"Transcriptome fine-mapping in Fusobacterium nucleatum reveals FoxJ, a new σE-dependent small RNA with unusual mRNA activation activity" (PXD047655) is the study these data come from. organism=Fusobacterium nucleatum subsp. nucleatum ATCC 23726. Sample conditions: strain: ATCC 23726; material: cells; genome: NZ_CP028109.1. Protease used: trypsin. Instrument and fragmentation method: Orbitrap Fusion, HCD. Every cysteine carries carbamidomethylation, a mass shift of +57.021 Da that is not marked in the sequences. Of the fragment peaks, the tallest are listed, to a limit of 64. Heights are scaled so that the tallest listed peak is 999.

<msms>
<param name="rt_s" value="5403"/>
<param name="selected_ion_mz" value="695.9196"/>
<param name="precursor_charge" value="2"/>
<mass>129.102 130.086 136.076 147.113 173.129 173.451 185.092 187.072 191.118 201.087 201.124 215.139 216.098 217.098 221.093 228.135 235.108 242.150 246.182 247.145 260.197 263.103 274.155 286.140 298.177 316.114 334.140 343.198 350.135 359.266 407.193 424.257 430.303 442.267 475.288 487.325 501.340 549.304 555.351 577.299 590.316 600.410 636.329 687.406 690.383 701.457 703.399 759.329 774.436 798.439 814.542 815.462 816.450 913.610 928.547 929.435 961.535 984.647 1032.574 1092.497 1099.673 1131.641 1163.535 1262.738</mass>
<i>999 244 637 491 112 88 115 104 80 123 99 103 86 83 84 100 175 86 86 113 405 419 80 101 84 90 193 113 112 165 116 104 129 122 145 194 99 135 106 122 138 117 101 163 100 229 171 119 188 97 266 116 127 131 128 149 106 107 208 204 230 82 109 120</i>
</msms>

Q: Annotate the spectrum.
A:
m/z 147.113: y(1)+ +K
m/z 260.197: y(2)+ +I
m/z 359.266: y(3)+ +V
m/z 430.303: y(4)+ +A
m/z 487.325: y(5)+ +G
m/z 600.410: y(6)+ +L
m/z 701.457: y(7)+ +T
m/z 814.542: y(8)+ +I
m/z 913.610: y(9)+ +V
m/z 984.647: y(10)+ +A
m/z 1099.673: y(11)+ +D
m/z 1262.738: y(12)+ +Y
m/z 407.193: b(3)+ +KYD
m/z 577.299: b(5)+ +AV
m/z 690.383: b(6)+ +I
m/z 961.535: b(9)+ +TLG
m/z 1032.574: b(10)+ +A
m/z 1131.641: b(11)+ +V
m/z 129.102: y(1)-H2O+
m/z 130.086: y(1)-NH3+
m/z 274.155: b(2)-H2O+
m/z 549.304: a(5)+
m/z 687.406: prec-NH3++
m/z 187.072: internal DA
m/z 215.139: internal IT
m/z 228.135: internal GAV
m/z 242.150: internal LGA
m/z 286.140: internal DAV
m/z 343.198: internal TLGA
m/z 350.135: internal YDA
m/z 136.076: immonium Y

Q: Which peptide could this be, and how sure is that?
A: KYDAVITLGAVIK
Probability: 99%

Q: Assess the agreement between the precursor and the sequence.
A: Computed m/z 695.9189, giving +1.1 ppm error.